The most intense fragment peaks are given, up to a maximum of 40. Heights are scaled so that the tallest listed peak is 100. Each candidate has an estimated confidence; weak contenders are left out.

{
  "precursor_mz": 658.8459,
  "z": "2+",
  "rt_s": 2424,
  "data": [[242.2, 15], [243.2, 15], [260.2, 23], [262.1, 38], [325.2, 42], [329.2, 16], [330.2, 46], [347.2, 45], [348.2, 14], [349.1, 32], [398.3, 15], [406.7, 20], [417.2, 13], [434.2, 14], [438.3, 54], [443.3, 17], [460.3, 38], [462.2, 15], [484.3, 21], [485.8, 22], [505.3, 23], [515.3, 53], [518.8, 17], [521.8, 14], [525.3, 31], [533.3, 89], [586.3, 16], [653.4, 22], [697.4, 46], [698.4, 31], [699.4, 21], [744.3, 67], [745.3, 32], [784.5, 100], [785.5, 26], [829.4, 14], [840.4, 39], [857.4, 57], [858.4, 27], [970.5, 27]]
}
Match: TC[Carbamidomethyl]SLAPNIISQL (firm, 99%)
Modified residues: carbamidomethylation on C2; Calculated monoisotopic mass: 1315.6806 Da; Backbone bonds with an ion: 8 of 11; Protein: Peroxiredoxin-5, mitochondrial (PRDX5, P30044); Taxon: Homo sapiens; Precursor neutral mass: 1315.677 Da; Stretches of unproven order: T1-C2, P6-N7, Q11-L12
Fragment ions: y2 (260.2), y3 (347.2), y4 (460.3), y7 (784.5), b2 (262.1), b3 (349.1), b4 (462.2), b5 (533.3), b7 (744.3), b8 (857.4), b9 (970.5), y2-H2O (242.2), y3-H2O (329.2), y3-NH3 (330.2), y4-NH3 (443.3), b5-H2O (515.3), b8-NH3 (840.4), a4 (434.2), a5 (505.3), a8 (829.4), b7 iso1 (745.3), y7 iso1 (785.5), b8 iso1 (858.4)

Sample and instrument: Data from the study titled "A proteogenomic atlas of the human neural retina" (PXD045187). This one is from Homo sapiens. Sample details: material: neural retina; clinical group: healthy (no visual impairment). Enzymatic digestion was performed using chymotrypsin. Note that the instrument was timsTOF Pro 2. Fragments were measured at unit resolution, so match them within 0.5 m/z.